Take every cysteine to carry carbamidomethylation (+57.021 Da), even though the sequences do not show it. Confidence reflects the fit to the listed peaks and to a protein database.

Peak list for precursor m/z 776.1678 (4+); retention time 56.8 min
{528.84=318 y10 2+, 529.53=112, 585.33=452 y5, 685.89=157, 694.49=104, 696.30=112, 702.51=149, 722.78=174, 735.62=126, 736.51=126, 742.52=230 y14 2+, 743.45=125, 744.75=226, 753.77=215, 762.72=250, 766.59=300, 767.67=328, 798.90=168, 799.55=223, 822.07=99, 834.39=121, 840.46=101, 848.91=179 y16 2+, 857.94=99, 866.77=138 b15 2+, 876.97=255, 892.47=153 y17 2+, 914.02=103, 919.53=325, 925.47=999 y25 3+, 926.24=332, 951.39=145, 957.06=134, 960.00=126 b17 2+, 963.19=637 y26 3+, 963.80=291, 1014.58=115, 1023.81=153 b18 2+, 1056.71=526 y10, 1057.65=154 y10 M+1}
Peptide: NTLFYNMIGKHSVLISVKPSASEPAIER (very high)
Modified residues: none
Chemical formula: C139H225N37O41S
Theoretical neutral mass: 3100.6379 Da
Precursor error: +1.3 ppm
Share of listed intensity explained: 45%
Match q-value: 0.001

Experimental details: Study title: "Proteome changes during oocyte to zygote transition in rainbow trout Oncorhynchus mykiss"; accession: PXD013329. This sample is of Oncorhynchus mykiss origin. Sample details: material: egg; extract: 1% SDS lysate, in-gel trypsin digest. The proteins had been digested by trypsin. Fragmentation was carried out by CID, with LTQ Orbitrap Elite as the instrument. Low-resolution MS/MS; allow 0.5 m/z on fragment masses.